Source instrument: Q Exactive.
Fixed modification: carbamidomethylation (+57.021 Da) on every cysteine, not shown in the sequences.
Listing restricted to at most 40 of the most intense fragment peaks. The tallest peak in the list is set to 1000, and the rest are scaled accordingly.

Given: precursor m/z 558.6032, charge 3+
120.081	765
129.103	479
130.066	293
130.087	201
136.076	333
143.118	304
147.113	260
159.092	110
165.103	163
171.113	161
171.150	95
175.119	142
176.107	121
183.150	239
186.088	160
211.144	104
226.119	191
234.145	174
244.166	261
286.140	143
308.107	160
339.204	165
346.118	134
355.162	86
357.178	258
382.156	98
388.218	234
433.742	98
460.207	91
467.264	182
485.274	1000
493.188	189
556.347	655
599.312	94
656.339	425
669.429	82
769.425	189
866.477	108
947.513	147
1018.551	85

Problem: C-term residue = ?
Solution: Residue: lysine (K).

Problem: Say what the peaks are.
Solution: y1 +K at 147.11; y2 +S at 234.15; y4 +PG at 388.22; y5 +P at 485.27; y6 +N at 599.31; y7 +G at 656.34; y8 +L at 769.43; y9 +P at 866.48; y9(2+) at 433.74; b2 +FC at 308.11; b4 +GQ at 493.19; y1-H2O at 129.10; y1-NH3 at 130.09; y5-H2O at 467.26; LG-CO internal at 143.12; LG internal at 171.11; PL-CO internal at 183.15; GQ internal at 186.09; PL internal at 211.14; CGQ internal at 346.12; QLD internal at 357.18; imm(F) at 120.08

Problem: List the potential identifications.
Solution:
- FCGQLDSPLGNPPGSK, very high

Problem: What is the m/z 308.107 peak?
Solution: m/z 308.107 is b2: the first 2 residues (FC), charge 1+.

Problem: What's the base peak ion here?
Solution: The identity of the m/z 485.274 peak is y5: the last 5 residues (PPGSK), charge 1+.

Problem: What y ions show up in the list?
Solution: y1, y2, y4, y5, y6, y7, y8 and y9.

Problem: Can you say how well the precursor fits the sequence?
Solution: The mass error is -0.1 ppm, as the calculated m/z is 558.6032.